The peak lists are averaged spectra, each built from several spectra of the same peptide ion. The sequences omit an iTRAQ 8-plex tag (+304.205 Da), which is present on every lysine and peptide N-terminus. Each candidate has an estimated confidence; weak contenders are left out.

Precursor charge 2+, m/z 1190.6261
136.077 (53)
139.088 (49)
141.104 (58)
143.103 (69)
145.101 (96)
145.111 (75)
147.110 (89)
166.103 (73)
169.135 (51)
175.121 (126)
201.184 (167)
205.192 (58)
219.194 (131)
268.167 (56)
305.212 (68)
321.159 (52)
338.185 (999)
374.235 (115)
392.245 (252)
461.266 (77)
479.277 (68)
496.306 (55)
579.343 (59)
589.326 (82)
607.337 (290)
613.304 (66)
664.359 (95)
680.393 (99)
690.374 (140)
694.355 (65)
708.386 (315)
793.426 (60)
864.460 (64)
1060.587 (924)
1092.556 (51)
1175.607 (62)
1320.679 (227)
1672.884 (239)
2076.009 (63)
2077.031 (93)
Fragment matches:
136.08  imm. Y
175.12  y(1)
268.17  internal PVA
305.21  whole tag
321.16  y(2)-NH3
338.19  y(2)
392.25  b(1)
461.27  b(2)-H2O
479.28  b(2)
579.34  a(3)
589.33  b(3)-H2O
607.34  b(3)
613.30  internal PWTLD
680.39  a(4)
690.37  b(4)-H2O
694.36  y(6)
708.39  b(4)
793.43  y(7)
864.46  y(8)
1060.59  y(10)
1092.56  b(7)
1175.61  y(11)
1320.68  b(9)
1672.88  y(15)
ID: SSQTPWTLDPVAVGALDYR, 99%
Mods: only the fixed ones
Calculated monoisotopic mass: 2379.2377 Da
Intensity explained: 77%
Bonds covered: 12 of 18
Species: Escherichia coli
Order not shown by the fragments: P5-T7, P10-V11, G14-D17

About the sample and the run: The specimen is from Escherichia coli. Fragmentation was done with HCD.